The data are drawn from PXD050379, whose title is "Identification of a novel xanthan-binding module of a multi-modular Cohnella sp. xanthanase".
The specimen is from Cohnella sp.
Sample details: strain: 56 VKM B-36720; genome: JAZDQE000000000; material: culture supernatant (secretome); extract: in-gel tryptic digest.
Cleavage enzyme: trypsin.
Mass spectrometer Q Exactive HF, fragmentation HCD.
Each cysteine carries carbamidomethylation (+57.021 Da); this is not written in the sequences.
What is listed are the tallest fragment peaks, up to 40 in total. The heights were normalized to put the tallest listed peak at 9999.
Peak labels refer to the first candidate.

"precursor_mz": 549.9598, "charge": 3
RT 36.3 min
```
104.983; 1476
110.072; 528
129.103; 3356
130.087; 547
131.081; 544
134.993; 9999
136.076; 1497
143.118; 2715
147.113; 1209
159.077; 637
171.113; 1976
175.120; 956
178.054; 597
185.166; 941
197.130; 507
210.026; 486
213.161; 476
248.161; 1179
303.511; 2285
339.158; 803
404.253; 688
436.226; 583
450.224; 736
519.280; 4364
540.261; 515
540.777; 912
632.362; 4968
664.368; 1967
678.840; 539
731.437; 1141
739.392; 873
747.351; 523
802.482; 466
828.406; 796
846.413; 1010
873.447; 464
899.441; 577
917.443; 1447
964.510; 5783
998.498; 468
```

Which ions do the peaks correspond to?
147.113 -> y_1 +K, 248.161 -> y_2 +T, 404.253 -> y_4 +GV, 519.280 -> y_5 +N[+0.9840], 632.362 -> y_6 +I, 731.437 -> y_7 +V, 802.482 -> y_8 +A, 739.392 -> y_14²⁺, 171.113 -> b_2 +AV, 846.413 -> b_8, 917.443 -> b_9 +A, 129.103 -> y_1-H2O, 130.087 -> y_1-NH3, 828.406 -> b_8-H2O, 899.441 -> b_9-H2O, 450.224 -> b_9-H2O²⁺, 998.498 -> b_10-H2O, 143.118 -> a_2, 131.081 -> internal GT-CO, 159.077 -> internal GT, 185.166 -> internal VI-CO, 213.161 -> internal VI

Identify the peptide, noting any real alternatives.
* AVMKEEGTAVIN[+0.9840]GVTK | 0.99

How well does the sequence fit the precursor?
A theoretical m/z of 549.9589 puts the error at +1.6 ppm.

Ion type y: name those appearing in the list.
y1, y2, y4, y5, y6, y7, y8 and y14.

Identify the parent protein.
Fe-S cluster assembly protein SufD (sufD, A0ABT6TEN9, Cohnella hashimotonis), residues 316 to 331.